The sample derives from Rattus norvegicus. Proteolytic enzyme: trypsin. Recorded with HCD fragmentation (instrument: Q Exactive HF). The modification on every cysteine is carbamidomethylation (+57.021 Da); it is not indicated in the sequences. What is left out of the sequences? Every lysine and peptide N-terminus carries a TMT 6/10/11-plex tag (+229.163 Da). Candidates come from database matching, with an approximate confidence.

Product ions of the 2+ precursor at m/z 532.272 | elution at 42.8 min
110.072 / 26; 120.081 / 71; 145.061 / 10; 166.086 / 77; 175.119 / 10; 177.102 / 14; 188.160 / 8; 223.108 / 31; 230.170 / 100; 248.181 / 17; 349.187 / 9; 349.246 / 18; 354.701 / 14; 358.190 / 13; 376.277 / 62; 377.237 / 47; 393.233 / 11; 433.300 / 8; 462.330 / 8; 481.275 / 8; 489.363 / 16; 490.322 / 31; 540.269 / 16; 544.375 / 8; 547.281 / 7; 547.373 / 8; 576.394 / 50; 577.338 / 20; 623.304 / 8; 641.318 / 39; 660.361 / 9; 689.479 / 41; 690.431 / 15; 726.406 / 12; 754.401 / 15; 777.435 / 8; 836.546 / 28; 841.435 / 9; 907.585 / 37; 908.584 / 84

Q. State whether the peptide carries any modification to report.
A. Yes. Present: oxidation on M2.

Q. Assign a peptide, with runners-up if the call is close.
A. YM[Oxidation]TISGF (prob. 99%)

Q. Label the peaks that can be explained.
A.
m/z 120.081: Imm-F
m/z 166.086: y1
m/z 223.108: y2
m/z 230.170: tag ion
m/z 393.233: b1
m/z 540.269: b2
m/z 623.304: b3-18
m/z 641.318: b3
m/z 726.406: a4
m/z 754.401: b4
m/z 777.435: b5-64
m/z 841.435: b5

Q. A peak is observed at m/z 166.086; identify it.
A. The peak at m/z 166.086 is y1: the last residue (F), charge 1+.